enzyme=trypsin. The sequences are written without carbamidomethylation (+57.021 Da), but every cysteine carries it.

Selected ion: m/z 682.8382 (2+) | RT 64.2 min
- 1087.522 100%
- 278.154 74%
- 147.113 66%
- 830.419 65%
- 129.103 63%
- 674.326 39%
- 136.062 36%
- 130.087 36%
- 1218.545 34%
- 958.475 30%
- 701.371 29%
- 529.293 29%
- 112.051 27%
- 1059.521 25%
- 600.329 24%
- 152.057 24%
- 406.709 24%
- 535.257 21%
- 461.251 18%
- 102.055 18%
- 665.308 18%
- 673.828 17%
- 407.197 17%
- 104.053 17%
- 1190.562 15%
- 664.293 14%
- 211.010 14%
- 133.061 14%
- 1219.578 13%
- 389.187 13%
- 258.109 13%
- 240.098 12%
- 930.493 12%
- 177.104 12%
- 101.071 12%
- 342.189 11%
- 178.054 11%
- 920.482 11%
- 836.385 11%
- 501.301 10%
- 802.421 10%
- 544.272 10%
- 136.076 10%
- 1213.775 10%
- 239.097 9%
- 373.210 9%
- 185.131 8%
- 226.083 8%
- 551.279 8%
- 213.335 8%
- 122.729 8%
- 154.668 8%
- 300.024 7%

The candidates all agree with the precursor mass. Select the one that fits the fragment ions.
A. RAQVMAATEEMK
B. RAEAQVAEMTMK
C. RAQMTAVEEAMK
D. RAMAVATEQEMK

Which one? D, RAMAVATEQEMK. Number of matched b and y ions: 7 for A, 5 for B, 6 for C and 13 for D.

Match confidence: very strong, 99%
Peak labels:
147.113 y1+
278.154 y2+
407.197 y3+
535.257 y4+
664.293 y5+
836.385 y7+
529.293 b5+
600.329 b6+
701.371 b7+
830.419 b8+
958.475 b9+
1087.522 b10+
544.272 b10++
129.103 y1-H2O+
130.087 y1-NH3+
389.187 y3-H2O+
1190.562 y11-H2O+
342.189 b7-H2O++
406.709 b8-H2O++
501.301 a5+
802.421 a8+
1059.521 a10+
673.828 precursor-H2O++
674.326 precursor-NH3++
240.098 int(EQ-H2O)
258.109 int(EQ)
101.071 imm(Q)
102.055 imm(E)
104.053 imm(M)